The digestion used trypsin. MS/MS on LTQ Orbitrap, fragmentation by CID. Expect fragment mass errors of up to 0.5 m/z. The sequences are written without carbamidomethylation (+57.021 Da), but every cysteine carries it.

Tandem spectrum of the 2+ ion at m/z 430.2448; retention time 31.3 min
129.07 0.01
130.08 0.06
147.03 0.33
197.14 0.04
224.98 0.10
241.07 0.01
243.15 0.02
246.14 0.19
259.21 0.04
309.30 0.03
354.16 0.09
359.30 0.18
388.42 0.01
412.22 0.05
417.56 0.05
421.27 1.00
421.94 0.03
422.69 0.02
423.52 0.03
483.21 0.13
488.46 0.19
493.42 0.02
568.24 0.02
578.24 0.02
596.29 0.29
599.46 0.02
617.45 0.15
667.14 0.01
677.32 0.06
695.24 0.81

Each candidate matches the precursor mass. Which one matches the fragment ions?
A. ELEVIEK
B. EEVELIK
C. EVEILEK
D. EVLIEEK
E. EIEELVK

Answer: E (EIEELVK).

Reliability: confident
Peak annotations:
y1-NH3 130.08
y1 147.03
b2-H2O 224.98
y2 246.14
y5++ 309.30
b3-H2O 354.16
y3 359.30
precursor-H2O++ 421.27
b4-H2O 483.21
y4 488.46
b5-H2O 596.29
y5 617.45
b6-H2O 695.24